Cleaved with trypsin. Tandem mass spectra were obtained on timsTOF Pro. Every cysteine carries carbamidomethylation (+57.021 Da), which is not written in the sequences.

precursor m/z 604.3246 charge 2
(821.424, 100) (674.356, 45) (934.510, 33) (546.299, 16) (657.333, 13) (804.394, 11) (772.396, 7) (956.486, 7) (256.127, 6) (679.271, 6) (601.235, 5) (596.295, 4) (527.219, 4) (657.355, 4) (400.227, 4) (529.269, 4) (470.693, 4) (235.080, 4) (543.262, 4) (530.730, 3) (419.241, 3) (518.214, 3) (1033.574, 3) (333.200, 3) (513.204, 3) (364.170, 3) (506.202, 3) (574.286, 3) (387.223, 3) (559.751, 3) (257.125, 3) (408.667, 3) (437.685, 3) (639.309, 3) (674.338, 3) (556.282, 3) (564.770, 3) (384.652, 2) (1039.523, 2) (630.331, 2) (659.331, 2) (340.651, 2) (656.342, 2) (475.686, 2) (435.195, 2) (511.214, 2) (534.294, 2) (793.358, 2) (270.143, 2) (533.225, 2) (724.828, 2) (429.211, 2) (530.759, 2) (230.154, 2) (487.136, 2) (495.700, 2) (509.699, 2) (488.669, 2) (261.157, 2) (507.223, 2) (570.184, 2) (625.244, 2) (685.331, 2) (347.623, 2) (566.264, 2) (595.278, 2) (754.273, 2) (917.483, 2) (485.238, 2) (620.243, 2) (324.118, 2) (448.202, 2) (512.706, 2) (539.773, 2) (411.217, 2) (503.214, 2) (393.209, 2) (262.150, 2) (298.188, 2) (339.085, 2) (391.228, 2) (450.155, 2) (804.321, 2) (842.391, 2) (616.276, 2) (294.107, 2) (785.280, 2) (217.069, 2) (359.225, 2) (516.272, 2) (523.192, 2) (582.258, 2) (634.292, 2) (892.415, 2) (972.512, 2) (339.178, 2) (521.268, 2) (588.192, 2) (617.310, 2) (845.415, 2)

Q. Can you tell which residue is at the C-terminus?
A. R (arginine).

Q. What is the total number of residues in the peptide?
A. 11 residues in total.

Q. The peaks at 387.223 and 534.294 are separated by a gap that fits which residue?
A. The gap comes to 147.071. The residue that fits is phenylalanine (F), residue mass 147.068.

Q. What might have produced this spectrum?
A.
- SSVIFQQTAAR (very high)

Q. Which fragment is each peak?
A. 546.299 is y5, 674.356 is y6, 821.424 is y7, 411.217 is y7(2+), 934.510 is y8, 1033.574 is y9, 387.223 is b4, 534.294 is b5, 400.227 is y4-18, 529.269 is y5-17, 656.342 is y6-18, 657.333 is y6-17, 804.394 is y7-17, 917.483 is y8-17, 256.127 is b3-18, 772.396 is b7-18, 257.125 is int. QQ, 261.157 is int. IF, 429.211 is int. QQTA